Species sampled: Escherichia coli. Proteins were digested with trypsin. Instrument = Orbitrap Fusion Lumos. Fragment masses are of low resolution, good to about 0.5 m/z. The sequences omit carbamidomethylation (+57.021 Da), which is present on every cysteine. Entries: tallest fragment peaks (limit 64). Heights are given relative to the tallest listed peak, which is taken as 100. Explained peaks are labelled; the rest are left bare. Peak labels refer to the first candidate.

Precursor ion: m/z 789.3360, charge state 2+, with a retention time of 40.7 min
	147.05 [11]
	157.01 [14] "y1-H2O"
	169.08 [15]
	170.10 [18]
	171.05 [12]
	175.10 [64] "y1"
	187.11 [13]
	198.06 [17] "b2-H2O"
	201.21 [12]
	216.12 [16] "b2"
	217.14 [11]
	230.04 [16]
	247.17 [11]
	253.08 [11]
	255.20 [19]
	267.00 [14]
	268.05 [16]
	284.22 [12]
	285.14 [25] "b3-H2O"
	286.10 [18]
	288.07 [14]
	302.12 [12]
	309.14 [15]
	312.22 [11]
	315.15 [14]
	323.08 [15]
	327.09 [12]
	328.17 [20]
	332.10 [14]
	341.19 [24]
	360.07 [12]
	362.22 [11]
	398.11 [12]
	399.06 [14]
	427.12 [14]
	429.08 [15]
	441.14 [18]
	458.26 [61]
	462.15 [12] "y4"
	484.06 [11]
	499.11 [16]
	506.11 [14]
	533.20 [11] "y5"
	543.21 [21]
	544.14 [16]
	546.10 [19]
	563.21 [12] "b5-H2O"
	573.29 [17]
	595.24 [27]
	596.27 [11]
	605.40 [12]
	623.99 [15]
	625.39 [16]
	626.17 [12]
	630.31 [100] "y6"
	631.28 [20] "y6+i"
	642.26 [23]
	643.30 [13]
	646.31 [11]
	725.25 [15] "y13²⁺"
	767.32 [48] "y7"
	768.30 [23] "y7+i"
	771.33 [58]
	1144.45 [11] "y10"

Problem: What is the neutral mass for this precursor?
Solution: Using (m/z − 1.00728) × 2, the mass is 1576.657 Da.

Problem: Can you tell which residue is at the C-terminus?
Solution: Arginine, symbol R.

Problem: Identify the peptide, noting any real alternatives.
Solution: QSSMFDDHPASAER
Conf.: near certain, 99%

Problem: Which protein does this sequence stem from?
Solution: Metalloprotease LoiP (loiP, P25894), residues 225 to 238.

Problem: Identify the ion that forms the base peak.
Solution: m/z 630.31 is assigned as y6, that is, the last 6 residues (PASAER), charge 1+.